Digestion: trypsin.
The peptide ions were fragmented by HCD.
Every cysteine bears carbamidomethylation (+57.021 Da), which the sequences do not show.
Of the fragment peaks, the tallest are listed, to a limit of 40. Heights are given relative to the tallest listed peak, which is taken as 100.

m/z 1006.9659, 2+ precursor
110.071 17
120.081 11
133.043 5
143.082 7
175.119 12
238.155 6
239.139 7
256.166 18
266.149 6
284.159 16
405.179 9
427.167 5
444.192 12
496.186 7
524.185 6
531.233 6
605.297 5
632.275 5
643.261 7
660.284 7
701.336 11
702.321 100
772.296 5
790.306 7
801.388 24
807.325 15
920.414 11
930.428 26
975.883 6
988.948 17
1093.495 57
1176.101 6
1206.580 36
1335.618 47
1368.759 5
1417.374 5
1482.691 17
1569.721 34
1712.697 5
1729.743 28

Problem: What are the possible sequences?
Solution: (ac)-QLCSFEIYEVPWEDR
Conf.: highly likely

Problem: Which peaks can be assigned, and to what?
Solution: [(120.081, "imm F"), (133.043, "imm C(cam)"), (143.082, "a1"), (175.119, "y1"), (256.166, "a2"), (266.149, "b2-H2O"), (284.159, "b2"), (427.167, "b3-NH3"), (444.192, "b3"), (524.185, "CSFE internal"), (660.284, "b5-H2O"), (702.321, "y5"), (790.306, "b6-NH3"), (801.388, "y6"), (807.325, "b6"), (920.414, "b7"), (930.428, "y7"), (1093.495, "y8"), (1206.580, "y9"), (1335.618, "y10"), (1482.691, "y11"), (1569.721, "y12"), (1729.743, "y13")]

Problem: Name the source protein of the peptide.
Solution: Cystatin-S (CST4, P01036), residues 116 to 130.

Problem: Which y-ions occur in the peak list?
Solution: y1, y5, y6, y7, y8, y9, y10, y11, y12 and y13.

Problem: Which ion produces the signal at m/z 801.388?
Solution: m/z 801.388 is assigned as y6, that is, the last 6 residues (VPWEDR), charge 1+.